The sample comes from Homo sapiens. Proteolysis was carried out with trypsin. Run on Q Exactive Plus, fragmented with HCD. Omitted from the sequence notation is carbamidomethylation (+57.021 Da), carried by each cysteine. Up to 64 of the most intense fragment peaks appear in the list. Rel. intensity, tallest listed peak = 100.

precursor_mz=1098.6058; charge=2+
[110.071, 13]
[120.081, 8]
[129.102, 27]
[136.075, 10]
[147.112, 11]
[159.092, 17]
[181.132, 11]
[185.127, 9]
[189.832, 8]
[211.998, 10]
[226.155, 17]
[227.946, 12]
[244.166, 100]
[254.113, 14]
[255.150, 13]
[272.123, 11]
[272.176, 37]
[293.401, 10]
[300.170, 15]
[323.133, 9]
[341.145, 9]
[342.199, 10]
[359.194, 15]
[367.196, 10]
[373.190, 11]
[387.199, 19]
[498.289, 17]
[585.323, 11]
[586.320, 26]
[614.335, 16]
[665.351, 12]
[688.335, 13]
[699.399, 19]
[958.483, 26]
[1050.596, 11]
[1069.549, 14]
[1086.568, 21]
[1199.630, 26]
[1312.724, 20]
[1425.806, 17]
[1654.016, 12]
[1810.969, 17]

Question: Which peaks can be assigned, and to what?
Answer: 147.11 y1 +K; 244.17 y2 +P; 359.19 y3 +D; 586.32 y5 +QV; 699.40 y6 +L; 1086.57 y9 +QQM; 1199.63 y10 +L; 1312.72 y11 +L; 1425.81 y12 +L; 300.17 b2 +WL; 387.20 b3 +S; 129.10 y1-H2O; 226.16 y2-H2O; 1069.55 y9-NH3; 272.18 a2; 254.11 internal-SPS-H2O; 272.12 internal-SPS; 373.19 internal-QML; 498.29 internal-PSSIL; 159.09 imm W

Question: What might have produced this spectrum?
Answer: WLSPSSILLLQQMLQVDPK (confidence 99%)

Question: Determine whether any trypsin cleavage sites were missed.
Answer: Zero missed sites.

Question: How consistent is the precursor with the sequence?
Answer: Calc. m/z 1098.6085, error -2.4 ppm.

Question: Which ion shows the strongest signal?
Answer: The peak at m/z 244.166 is y2: the last 2 residues (PK), charge 1+.

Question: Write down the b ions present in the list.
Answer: b2 and b3.